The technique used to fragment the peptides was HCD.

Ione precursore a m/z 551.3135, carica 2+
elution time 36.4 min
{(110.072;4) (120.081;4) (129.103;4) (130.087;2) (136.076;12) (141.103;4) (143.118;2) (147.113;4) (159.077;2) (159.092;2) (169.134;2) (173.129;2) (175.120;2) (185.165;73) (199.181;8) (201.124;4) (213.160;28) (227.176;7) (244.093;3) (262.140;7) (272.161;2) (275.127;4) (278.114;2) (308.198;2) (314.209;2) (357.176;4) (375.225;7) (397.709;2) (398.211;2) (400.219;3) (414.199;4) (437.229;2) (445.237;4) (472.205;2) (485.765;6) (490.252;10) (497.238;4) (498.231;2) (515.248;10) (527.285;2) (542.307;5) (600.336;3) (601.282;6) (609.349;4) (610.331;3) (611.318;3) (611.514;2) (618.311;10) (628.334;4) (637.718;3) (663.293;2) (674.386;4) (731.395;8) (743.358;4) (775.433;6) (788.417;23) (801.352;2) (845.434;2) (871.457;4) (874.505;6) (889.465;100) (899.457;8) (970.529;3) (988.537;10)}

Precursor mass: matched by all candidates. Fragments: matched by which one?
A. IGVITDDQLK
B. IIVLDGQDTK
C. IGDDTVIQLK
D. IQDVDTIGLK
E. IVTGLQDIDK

Option E. Matched ions (b and y): 3 for A, 4 for B, 3 for C, 3 for D and 12 for E.

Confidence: 0.99
Peaks accounted for:
* 147.11 = y1
* 262.14 = y2
* 375.23 = y3
* 490.25 = y4
* 618.31 = y5
* 731.40 = y6
* 788.42 = y7
* 889.47 = y8
* 445.24 = y8^2
* 988.54 = y9
* 213.16 = b2
* 314.21 = b3
* 129.10 = y1-H2O
* 130.09 = y1-NH3
* 601.28 = y5-NH3
* 871.46 = y8-H2O
* 970.53 = y9-H2O
* 485.77 = y9-H2O^2
* 185.17 = a2
* 542.31 = prec-H2O^2
* 159.08 = internal TG
* 173.13 = internal VT-CO
* 201.12 = internal VT
* 244.09 = internal QD
* 272.16 = internal TGL
* 357.18 = internal LQD
* 400.22 = internal TGLQ
* 414.20 = internal GLQD
* 472.21 = internal QDID